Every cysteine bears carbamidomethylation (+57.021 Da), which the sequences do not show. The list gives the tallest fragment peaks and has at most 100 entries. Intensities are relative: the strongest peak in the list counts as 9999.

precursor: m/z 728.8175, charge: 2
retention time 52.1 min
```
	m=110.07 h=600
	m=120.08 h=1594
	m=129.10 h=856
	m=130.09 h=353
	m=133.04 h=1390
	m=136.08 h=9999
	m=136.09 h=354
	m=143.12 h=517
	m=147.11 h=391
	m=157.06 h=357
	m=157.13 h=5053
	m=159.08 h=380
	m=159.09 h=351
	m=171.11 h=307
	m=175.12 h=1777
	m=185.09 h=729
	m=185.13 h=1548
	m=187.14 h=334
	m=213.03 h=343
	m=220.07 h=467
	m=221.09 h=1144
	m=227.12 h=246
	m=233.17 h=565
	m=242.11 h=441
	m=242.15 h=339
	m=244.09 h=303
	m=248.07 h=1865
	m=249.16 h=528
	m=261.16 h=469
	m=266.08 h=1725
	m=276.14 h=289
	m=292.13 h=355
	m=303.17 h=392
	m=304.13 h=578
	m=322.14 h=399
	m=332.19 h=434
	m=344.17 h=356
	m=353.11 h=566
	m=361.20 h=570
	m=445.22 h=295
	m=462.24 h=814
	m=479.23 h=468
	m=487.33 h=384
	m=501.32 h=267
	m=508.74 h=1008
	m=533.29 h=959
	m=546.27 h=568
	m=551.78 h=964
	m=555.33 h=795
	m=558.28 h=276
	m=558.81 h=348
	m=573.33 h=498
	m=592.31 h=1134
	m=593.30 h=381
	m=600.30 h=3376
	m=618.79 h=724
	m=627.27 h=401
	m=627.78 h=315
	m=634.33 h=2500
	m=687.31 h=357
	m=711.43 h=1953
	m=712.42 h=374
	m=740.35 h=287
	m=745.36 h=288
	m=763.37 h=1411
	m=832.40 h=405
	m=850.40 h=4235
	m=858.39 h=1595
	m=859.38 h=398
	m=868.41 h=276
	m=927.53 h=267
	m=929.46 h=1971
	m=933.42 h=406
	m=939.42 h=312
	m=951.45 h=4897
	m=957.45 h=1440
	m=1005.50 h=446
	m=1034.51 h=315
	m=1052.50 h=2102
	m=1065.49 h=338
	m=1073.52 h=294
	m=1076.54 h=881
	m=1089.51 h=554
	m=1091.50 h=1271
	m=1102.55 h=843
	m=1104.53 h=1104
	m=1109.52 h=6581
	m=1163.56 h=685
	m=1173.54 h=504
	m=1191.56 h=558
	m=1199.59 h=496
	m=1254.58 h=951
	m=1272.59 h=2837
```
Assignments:
mz,ion
266.08,y(2) +CS
353.11,y(3) +S
558.28,b(4)
858.39,b(7) +EGN
957.45,b(8) +V
479.23,b(8) 2+
1104.53,b(9) +F
1191.56,b(10) +S
248.07,y(2)-H2O
227.12,b(2)-NH3
1173.54,b(10)-H2O
929.46,a(8)
1163.56,a(10)
120.08,immonium F
133.04,immonium C(cam)
159.09,immonium W
Top hit: SRWQEGNVFSCS (very likely)
Chemical formula: C61H89N19O21S; Calculated mass: 1455.6201 Da; Share of listed intensity explained: 17%; Cleavages seen: 5 of 11; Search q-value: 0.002; From protein: Immunoglobulin heavy constant gamma 4 (IGHG4, P01861); Location: 295-306; Organism: Homo sapiens; Measured neutral mass: 1455.620 Da

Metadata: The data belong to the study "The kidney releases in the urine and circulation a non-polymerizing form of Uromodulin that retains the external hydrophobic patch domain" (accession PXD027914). Source organism: Homo sapiens. The sample: material: urine; method: Orbitrap Exploris 480, FAIMS 3 compensation voltages, 180 min gradient. Protease for the digest: trypsin. Fragmentation technique: HCD.